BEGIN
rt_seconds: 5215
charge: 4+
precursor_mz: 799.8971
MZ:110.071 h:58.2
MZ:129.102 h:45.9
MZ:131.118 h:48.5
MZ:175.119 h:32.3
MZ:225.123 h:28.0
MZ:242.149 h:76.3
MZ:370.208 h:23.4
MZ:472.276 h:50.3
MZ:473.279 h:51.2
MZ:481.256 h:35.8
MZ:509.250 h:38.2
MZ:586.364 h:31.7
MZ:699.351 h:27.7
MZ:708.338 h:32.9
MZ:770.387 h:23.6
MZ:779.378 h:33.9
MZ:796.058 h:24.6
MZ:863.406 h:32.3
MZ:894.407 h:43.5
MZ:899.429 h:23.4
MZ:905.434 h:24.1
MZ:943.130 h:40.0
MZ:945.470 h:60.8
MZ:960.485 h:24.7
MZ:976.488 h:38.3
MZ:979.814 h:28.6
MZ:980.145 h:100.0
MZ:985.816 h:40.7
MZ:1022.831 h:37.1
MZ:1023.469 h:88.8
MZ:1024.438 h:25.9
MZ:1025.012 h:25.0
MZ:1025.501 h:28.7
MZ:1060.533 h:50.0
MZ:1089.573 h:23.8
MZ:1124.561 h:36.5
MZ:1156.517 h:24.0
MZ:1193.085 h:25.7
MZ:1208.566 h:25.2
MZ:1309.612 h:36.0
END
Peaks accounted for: 110.071 (imm. H); 175.119 (y1); 225.123 (b2-NH3); 242.149 (b2); 370.208 (b3); 509.250 (y4-H2O); 699.351 (y6); 770.387 (y7); 899.429 (y8); 905.434 (y24^3); 943.130 (y25^3); 960.485 (y17^2); 985.816 (y26^3); 1025.012 (y18^2); 1060.533 (y19^2); 1124.561 (y20^2); 1193.085 (y21^2)
Assignment: IQQLEEAHQAETEALRHELAEATASQHR
Confidence in the match: probable
Modified residues: none
Monoisotopic mass: 3195.5657 Da
Share of listed intensity explained: 39%
Cleavages seen: 12 of 27
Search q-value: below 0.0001
Protein: Nuclear mitotic apparatus protein 1 (Numa1, E9Q7G0)
Protein positions: 765-792
Organism: Mus musculus
Neutral mass: 3195.559 Da

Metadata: The biological material was derived from Mus musculus. Protease: trypsin. Acquisition details: instrument Orbitrap Exploris 480, fragmentation HCD.